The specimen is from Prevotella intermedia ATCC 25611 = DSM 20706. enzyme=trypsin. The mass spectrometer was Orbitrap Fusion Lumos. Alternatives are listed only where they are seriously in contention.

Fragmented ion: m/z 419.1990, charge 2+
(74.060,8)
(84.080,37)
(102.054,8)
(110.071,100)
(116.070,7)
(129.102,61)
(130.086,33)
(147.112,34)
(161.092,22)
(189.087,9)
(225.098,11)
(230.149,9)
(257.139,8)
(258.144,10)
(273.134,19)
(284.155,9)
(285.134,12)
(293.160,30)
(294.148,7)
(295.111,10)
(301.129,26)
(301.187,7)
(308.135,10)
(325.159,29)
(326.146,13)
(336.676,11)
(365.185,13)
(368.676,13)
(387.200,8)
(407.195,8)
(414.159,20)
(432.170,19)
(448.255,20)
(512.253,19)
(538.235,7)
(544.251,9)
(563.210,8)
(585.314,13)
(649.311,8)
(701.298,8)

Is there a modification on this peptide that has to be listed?
The answer is yes: oxidation on M6.

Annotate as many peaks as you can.
147.112 y1 +K, 294.148 y2 +M[Oxidation], 365.185 y3 +A, 512.253 y4 +F, 649.311 y5 +H, 325.159 y5^2, 368.676 y6^2 +S, 189.087 b2 +TS, 326.146 b3 +H, 544.251 b5 +FA, 129.102 y1-H2O, 130.086 y1-NH3, 230.149 y2-CH4SO, 301.187 y3-CH4SO, 448.255 y4-CH4SO, 585.314 y5-CH4SO, 293.160 y5-CH4SO^2, 336.676 y6-CH4SO^2, 308.135 b3-H2O, 74.060 a1, 161.092 a2, 387.200 precursor-CH4SO^2, 225.098 SH internal, 257.139 HF-CO internal, 285.134 HF internal, 84.080 imm. K-NH3, 110.071 imm. H

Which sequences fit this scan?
{"TSHFAM[Oxidation]K": "confident, 99%"}

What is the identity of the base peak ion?
At m/z 110.071: imm. H, corresponding to the immonium ion of histidine.